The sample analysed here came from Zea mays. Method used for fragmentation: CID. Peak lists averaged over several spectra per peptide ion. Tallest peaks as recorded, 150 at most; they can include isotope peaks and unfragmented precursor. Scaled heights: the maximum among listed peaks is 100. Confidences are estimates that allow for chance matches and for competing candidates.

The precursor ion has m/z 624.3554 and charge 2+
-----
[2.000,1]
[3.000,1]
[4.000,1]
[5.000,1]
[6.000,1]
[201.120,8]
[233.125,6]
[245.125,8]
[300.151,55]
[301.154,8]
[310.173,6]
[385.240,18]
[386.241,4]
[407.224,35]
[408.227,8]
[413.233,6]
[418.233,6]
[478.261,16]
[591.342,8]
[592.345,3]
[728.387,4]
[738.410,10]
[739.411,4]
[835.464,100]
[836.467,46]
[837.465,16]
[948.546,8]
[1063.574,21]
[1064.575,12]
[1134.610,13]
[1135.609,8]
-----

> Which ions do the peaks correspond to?
310.173 = y2+ +YK, 407.224 = y3+ +P, 478.261 = y4+ +A, 591.342 = y5+ +L, 738.410 = y6+ +F, 835.464 = y7+ +P, 418.233 = y7++, 948.546 = y8+ +I, 1063.574 = y9+ +D, 1134.610 = y10+ +A, 300.151 = b3+ +IAD, 413.233 = b4+ +I, 385.240 = a4+, 245.125 = internal PF, 301.154 = b3+ 13C, 386.241 = a4+ 13C, 408.227 = y3+ 13C, 592.345 = y5+ 13C, 739.411 = y6+ 13C, 836.467 = y7+ 13C, 837.465 = y7+ 13C2, 1064.575 = y9+ 13C, 1135.609 = y10+ 13C

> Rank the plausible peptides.
IADIPFLAPYK
Confidence in the match: 0.99

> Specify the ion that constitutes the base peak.
You are looking at y7+ at m/z 835.464, which corresponds to the last 7 residues (PFLAPYK), charge 1+.